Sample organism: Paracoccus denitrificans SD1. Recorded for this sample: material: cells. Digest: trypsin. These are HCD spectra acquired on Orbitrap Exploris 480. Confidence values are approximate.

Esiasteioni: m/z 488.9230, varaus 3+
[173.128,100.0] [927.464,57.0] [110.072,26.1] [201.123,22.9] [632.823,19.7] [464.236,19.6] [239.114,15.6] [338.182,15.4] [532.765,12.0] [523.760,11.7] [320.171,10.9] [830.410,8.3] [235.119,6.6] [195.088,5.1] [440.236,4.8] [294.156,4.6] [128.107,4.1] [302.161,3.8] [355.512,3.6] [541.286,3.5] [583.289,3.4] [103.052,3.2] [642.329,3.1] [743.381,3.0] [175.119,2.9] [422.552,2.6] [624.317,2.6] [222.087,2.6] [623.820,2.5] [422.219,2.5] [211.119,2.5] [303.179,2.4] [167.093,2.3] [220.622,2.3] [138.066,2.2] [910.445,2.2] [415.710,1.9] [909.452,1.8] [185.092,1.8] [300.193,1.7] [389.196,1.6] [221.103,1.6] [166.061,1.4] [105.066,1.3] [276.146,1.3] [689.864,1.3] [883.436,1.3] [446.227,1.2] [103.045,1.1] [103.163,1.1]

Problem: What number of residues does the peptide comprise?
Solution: The peptide has 13 residues.

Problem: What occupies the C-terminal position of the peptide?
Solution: R, that is, arginine.

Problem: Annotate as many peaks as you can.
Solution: 175.12 -> y1 | 303.18 -> y2 | 440.24 -> y3 | 220.62 -> y3++ | 541.29 -> y4 | 642.33 -> y5 | 743.38 -> y6 | 830.41 -> y7 | 415.71 -> y7++ | 927.46 -> y8 | 464.24 -> y8++ | 532.77 -> y9++ | 583.29 -> y10++ | 389.20 -> y10+++ | 632.82 -> y11++ | 422.22 -> y11+++ | 201.12 -> b2 | 300.19 -> b3 | 624.32 -> y5-H2O | 909.45 -> y8-H2O | 910.45 -> y8-NH3 | 523.76 -> y9-H2O++ | 623.82 -> y11-H2O++ | 173.13 -> a2 | 185.09 -> int PS | 211.12 -> int TH-CO | 221.10 -> int TH-H2O | 235.12 -> int HP | 239.11 -> int TH | 320.17 -> int VTH-H2O | 338.18 -> int VTH | 110.07 -> H immonium | 422.55 -> y11+++ iso1

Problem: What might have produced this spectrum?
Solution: SIVTHPSTTTHQR, probability 99%